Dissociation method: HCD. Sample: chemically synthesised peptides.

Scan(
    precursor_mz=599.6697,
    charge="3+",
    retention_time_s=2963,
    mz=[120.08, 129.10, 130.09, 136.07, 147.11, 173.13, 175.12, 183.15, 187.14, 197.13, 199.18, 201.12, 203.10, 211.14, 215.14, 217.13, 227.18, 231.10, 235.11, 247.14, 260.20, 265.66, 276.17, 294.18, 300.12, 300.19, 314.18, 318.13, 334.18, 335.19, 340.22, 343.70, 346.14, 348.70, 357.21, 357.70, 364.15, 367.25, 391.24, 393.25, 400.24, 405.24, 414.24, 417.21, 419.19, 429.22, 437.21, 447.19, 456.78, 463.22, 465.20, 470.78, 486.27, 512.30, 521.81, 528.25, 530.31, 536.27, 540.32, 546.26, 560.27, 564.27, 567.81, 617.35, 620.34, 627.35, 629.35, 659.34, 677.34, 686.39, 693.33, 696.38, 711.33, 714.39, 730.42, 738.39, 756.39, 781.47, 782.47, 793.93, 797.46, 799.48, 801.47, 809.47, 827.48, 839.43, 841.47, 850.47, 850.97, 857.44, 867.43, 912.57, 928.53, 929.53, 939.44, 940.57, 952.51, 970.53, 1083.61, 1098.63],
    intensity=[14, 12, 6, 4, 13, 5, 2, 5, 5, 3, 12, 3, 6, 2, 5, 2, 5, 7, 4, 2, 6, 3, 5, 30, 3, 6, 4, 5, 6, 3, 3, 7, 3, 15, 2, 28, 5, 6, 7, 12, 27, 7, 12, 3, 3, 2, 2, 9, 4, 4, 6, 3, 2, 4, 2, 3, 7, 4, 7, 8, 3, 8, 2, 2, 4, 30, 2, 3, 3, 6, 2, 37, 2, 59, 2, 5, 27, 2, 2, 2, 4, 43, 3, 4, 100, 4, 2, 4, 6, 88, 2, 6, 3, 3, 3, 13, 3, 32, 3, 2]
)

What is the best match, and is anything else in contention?
PLRYPSIITESFVFK
Chance of being right: 0.99
Alternatives: n/a

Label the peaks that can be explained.
120.08 -> immonium F; 129.10 -> y1-H2O; 130.09 -> y1-NH3; 136.07 -> immonium Y; 147.11 -> y1; 173.13 -> int SI-CO; 175.12 -> b3-H2O++; 183.15 -> a2; 187.14 -> int IT-CO; 197.13 -> y3++; 199.18 -> int II-CO; 201.12 -> int SI; 203.10 -> int TE-CO; 211.14 -> b2; 215.14 -> int IT; 227.18 -> int II; 231.10 -> int TE; 235.11 -> int SF; 247.14 -> int FV; 265.66 -> b4++; 276.17 -> y2-H2O; 294.18 -> y2; 300.12 -> int TES-H2O; 314.18 -> b5++; 318.13 -> int TES; 334.18 -> int SFV; 346.14 -> int ESF-H2O; 348.70 -> b6-H2O++; 357.70 -> b6++; 364.15 -> int ESF; 367.25 -> b3; 393.25 -> y3; 405.24 -> b7-H2O++; 414.24 -> b7++; 429.22 -> y7++; 463.22 -> int ESFV; 465.20 -> int TESF; 470.78 -> b8++; 512.30 -> b4-H2O; 530.31 -> b4; 540.32 -> y4; 620.34 -> b11-H2O++; 629.35 -> b11++; 696.38 -> b6-H2O; 714.39 -> b6; 738.39 -> y6-H2O; 756.39 -> y6; 793.93 -> y13++; 799.48 -> a7; 809.47 -> b7-H2O; 827.48 -> b7; 839.43 -> y7-H2O; 841.47 -> y14-H2O++; 850.47 -> y14++; 850.97 -> y14++ M+1; 857.44 -> y7; 912.57 -> a8; 940.57 -> b8; 952.51 -> y8-H2O; 970.53 -> y8; 1083.61 -> y9